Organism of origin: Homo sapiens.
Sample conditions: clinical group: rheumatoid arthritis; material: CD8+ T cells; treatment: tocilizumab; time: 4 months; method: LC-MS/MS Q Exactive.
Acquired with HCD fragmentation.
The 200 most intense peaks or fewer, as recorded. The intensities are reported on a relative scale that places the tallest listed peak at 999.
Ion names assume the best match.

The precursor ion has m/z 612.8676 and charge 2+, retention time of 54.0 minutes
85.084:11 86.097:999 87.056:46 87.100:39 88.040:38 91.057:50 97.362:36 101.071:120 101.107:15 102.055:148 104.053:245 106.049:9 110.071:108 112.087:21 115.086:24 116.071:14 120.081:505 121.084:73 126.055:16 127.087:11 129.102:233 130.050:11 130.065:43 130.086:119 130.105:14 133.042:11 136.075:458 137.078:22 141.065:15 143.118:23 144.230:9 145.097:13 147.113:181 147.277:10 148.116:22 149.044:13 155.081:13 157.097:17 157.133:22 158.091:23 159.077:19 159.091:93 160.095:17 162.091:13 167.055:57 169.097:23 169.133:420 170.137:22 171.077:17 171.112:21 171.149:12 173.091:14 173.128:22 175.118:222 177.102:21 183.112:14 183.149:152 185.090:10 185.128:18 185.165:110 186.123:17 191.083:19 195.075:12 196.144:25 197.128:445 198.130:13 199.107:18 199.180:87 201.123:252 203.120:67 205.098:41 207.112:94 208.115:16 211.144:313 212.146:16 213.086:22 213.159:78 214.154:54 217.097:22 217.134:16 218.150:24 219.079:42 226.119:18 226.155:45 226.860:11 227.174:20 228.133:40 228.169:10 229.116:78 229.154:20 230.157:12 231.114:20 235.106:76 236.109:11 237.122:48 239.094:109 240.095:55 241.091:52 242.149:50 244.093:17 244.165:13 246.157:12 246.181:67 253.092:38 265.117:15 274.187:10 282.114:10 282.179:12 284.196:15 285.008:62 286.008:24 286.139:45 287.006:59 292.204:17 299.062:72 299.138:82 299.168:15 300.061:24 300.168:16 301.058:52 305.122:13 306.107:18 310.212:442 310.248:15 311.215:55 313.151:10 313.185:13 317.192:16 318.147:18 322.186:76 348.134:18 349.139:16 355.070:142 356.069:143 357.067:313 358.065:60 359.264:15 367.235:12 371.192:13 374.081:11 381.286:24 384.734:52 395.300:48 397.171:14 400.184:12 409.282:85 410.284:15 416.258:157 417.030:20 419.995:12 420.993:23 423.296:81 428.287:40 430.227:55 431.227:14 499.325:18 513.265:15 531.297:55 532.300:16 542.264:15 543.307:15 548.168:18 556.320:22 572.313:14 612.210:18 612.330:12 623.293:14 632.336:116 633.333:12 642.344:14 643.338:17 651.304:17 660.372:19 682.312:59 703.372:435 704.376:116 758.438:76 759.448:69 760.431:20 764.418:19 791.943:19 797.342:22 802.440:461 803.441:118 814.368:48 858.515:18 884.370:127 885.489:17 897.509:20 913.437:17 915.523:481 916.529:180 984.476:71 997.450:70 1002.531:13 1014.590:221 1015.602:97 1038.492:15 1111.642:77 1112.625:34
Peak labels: 175.118 y1, 246.157 y2, 317.192 y3, 416.258 y4, 632.336 y6, 703.372 y7, 802.440 y8, 915.523 y9, 1014.590 y10, 1111.642 y11, 556.320 y11^2, 211.144 b2, 310.212 b3, 423.296 b4, 158.091 y1-17, 300.168 y3-17, 897.509 y9-18, 292.204 b3-18, 183.149 a2, 395.300 a4, 242.149 int VAA, 284.196 int LVA, 286.139 int DVA, 409.282 int PVLV, 86.097 imm(L/I), 88.040 imm(D), 112.087 imm(R-17), 87.100 imm(L/I) iso1, 212.146 b2 iso1, 311.215 b3 iso1, 410.284 int PVLV iso1, 633.333 y6 iso1, 704.376 y7 iso1, 803.441 y8 iso1, 916.529 y9 iso1, 1015.602 y10 iso1
Best hit: IPVLVATDVAAR
Estimated confidence: high
Other contenders: -
Monoisotopic mass: 1223.7238 Da; Share of listed intensity explained: 39%; Protein: ATP-dependent RNA helicase DDX42 (DDX42, Q86XP3); Order not shown by the fragments: T7-D8